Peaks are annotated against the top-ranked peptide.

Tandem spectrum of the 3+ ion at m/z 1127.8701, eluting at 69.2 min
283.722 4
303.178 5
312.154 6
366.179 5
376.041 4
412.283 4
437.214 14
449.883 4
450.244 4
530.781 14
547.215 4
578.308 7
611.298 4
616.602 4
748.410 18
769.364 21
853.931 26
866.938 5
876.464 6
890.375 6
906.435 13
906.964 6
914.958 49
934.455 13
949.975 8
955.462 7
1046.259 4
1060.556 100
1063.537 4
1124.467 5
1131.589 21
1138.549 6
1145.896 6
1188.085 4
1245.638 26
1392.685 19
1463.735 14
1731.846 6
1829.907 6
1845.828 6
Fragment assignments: 303.18: y2 | 450.24: y3 | 578.31: y4 | 748.41: y6 | 876.46: y7 | 1060.56: y9 | 530.78: y9^2 | 1131.59: y10 | 1245.64: y11 | 1392.69: y12 | 1463.74: y13 | 1731.85: y16 | 914.96: y17^2 | 1188.09: y22^2 | 906.44: y17-NH3^2 | 312.15: b3-H2O | 366.18: PPGN internal | 437.21: PPGNA internal
Call: LESVSFNQTGPYNDPPGNAFNAPSQGLQFQR as its M+1 isotope (prob. 0.75) or LESVSFN[Deamidated]QTGPYNDPPGNAFNAPSQGLQFQR (prob. 0.05) or LESVSFNQ[Deamidated]TGPYNDPPGNAFNAPSQGLQFQR (prob. 0.05)
Organism: Homo sapiens
Precursor neutral mass: 3380.588 Da (M+1 peak)

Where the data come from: The sample was obtained from Homo sapiens. The sample: strain: U2OS; treatment: untreated; time: 0 h; extract: His10-SUMO-2 conjugate purification (denaturing). The proteins had been digested by trypsin. Peptide fragmentation: HCD.